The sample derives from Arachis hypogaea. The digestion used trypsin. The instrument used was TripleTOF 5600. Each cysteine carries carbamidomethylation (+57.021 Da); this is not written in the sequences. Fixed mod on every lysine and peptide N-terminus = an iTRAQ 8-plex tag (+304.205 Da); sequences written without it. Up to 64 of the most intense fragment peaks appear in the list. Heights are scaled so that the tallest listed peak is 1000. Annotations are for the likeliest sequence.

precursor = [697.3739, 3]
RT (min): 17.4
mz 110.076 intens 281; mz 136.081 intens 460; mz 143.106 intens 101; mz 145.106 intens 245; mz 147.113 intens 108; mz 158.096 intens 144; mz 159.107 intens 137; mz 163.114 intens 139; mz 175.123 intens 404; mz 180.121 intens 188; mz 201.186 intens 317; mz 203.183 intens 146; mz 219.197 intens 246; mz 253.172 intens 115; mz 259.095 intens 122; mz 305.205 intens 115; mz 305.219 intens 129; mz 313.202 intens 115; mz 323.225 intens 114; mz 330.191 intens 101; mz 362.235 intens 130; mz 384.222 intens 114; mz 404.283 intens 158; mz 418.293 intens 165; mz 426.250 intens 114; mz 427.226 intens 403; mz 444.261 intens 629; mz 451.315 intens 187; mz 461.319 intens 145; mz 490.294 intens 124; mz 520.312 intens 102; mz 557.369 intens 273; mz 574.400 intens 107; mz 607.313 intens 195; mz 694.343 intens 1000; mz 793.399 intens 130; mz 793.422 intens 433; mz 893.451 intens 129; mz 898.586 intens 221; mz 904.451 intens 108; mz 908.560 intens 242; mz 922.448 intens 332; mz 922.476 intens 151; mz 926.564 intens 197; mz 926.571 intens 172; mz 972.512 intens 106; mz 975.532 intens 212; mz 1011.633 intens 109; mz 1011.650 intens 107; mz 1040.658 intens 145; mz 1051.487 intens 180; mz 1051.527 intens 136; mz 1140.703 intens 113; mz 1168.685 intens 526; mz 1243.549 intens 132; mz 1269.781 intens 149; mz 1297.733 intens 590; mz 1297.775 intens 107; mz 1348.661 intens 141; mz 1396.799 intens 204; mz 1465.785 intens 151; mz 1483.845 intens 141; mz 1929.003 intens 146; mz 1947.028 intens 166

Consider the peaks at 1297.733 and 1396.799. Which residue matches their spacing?
The peaks are 99.066 apart, matching valine (V) with residue mass 99.068.

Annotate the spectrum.
158.096 y1-17
418.293 b1
426.250 y4-18
427.226 y4-17
444.261 y4
557.369 b2-17
574.400 b2
607.313 y5
694.343 y6
793.422 y7
904.451 y8-18
908.560 b6-18
922.476 y8
926.571 b6
1051.487 y9
1140.703 a8
1168.685 b8
1297.733 b9
1348.661 y12
1396.799 b10
1483.845 b11

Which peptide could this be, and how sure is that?
LRPAPSLEEVSYPTAR - confident, 99%

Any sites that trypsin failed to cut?
No missed sites.

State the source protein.
CTLH domain-containing protein (Ahy_B06g080976, A0A444YJL3), residues 311 to 326 (shared; other genes: 1).

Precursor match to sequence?
From the calculated m/z, 697.3898, an error of -22.7 ppm follows.

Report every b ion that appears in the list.
b1, b2, b6, b8, b9, b10 and b11.